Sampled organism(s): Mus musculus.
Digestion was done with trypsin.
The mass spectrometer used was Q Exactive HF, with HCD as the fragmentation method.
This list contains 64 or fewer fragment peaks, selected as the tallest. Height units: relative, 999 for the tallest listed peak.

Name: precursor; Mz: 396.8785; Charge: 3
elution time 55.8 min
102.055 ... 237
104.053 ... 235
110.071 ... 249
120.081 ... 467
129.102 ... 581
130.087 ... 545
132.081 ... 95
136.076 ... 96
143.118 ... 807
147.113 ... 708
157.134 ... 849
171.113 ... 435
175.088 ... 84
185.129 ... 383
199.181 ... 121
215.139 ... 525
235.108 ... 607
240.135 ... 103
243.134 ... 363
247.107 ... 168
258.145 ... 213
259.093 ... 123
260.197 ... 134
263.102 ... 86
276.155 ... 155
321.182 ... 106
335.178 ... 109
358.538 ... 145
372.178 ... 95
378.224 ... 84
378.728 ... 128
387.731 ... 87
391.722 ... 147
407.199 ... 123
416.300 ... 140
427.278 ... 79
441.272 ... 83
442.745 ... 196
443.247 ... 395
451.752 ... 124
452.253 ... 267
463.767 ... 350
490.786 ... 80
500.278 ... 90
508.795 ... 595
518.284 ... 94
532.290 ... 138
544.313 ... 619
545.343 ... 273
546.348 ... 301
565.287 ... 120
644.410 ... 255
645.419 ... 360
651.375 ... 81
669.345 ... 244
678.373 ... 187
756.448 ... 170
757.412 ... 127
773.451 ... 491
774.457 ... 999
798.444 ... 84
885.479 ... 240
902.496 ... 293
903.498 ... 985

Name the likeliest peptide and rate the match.
DFIRHLMEK
Certainty: 99%

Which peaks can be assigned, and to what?
imm(E) 102.055; imm(M) 104.053; imm(H) 110.071; imm(F) 120.081; y1-H2O 129.102; y1-NH3 130.087; y1 147.113; a2 235.108; y2-H2O 258.145; b2 263.102; y2 276.155; b5 2+ 335.178; y8 3+ 358.538; b6 2+ 391.722; y3 407.199; y7 2+ 463.767; b4 532.290; b5 669.345
Likely also present: VALEEVERLK/3 at m/z 395.90, with b2 171.113; y2 260.197; y3 416.300; y4 545.343; y5 644.410; y6 773.451; y7 902.496